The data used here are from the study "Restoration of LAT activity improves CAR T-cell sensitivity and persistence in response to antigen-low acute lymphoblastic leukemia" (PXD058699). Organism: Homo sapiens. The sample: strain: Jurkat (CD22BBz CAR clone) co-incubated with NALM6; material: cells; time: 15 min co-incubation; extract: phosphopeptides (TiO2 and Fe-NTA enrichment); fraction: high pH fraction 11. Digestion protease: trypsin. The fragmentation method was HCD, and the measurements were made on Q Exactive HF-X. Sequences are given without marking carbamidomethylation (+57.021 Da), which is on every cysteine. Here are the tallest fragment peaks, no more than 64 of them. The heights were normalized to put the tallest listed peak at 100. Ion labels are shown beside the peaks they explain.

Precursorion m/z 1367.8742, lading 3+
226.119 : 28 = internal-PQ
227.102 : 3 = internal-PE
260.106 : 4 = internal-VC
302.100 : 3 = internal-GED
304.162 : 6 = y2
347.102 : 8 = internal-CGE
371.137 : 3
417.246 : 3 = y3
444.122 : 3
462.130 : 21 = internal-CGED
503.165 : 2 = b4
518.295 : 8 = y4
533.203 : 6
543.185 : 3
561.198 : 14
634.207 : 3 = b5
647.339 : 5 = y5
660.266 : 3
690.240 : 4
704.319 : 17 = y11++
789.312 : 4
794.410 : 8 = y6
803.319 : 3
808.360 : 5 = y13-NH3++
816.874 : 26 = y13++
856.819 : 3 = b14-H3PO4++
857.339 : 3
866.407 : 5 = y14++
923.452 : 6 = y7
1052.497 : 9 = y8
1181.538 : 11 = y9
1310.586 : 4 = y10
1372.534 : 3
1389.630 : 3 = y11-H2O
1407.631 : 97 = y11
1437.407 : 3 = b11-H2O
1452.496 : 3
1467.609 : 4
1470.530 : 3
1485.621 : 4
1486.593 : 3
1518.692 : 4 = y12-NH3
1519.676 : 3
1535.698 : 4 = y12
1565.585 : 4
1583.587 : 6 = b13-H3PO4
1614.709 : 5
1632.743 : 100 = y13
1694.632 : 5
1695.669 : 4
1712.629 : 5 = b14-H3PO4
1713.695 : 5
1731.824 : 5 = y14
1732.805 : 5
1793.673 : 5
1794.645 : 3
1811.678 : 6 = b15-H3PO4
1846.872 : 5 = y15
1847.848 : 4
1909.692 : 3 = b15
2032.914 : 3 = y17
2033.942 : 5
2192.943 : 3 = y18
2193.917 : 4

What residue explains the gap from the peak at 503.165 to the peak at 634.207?
The separation is 131.042, consistent with methionine (M) at residue mass 131.040.

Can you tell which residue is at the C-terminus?
R = arginine.

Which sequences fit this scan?
EDEEMKT[Phospho]DS[Phospho]DDLLEVCGEDVPQPEEEEFETIER [high]

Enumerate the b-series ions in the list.
b4, b5 and b15.